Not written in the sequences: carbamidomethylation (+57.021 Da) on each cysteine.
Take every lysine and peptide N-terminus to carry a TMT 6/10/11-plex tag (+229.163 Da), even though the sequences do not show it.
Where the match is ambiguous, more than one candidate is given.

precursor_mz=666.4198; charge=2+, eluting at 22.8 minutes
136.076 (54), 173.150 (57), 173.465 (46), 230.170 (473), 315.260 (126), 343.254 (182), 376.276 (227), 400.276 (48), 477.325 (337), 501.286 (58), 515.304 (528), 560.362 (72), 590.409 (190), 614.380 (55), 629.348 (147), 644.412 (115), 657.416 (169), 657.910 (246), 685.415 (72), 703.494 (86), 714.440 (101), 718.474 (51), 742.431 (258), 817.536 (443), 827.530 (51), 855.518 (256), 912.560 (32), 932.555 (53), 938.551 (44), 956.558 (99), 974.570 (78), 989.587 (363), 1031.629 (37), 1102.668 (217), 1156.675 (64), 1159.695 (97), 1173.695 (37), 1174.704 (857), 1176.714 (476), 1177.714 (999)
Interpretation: AAEIAASLK
ID confidence: 0.90
Mods: only the fixed ones; Precursor error: +1.8 ppm; Bond coverage: 5 of 8; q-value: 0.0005; From protein: Terpene cyclase/mutase family member (CHLRE_01g011100v5, A0A2K3E5J2); Observed mass: 1330.825 Da
Explained peaks:
136.076 54 n/a
173.150 57 n/a
173.465 46 n/a
230.170 473 whole tag
315.260 126 n/a
343.254 182 n/a
376.276 227 y1
400.276 48 n/a
477.325 337 n/a
501.286 58 b3
515.304 528 n/a
560.362 72 n/a
590.409 190 n/a
614.380 55 b4
629.348 147 n/a
644.412 115 n/a
657.416 169 precursor-18(2+)
657.910 246 precursor-17(2+)
685.415 72 b5
703.494 86 n/a
714.440 101 n/a
718.474 51 y5
742.431 258 n/a
817.536 443 n/a
827.530 51 n/a
855.518 256 n/a
912.560 32 n/a
932.555 53 n/a
938.551 44 b8-18
956.558 99 b8
974.570 78 n/a
989.587 363 n/a
1031.629 37 y8
1102.668 217 n/a
1156.675 64 n/a
1159.695 97 n/a
1173.695 37 n/a
1174.704 857 n/a
1176.714 476 n/a
1177.714 999 n/a

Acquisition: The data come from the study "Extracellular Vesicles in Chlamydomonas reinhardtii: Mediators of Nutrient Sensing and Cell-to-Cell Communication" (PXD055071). Sample organism: Chlamydomonas reinhardtii. Sample conditions: material: extracellular vesicles from culture medium. The proteins were cleaved with trypsin. Spectra from Orbitrap Fusion, fragmentation method HCD.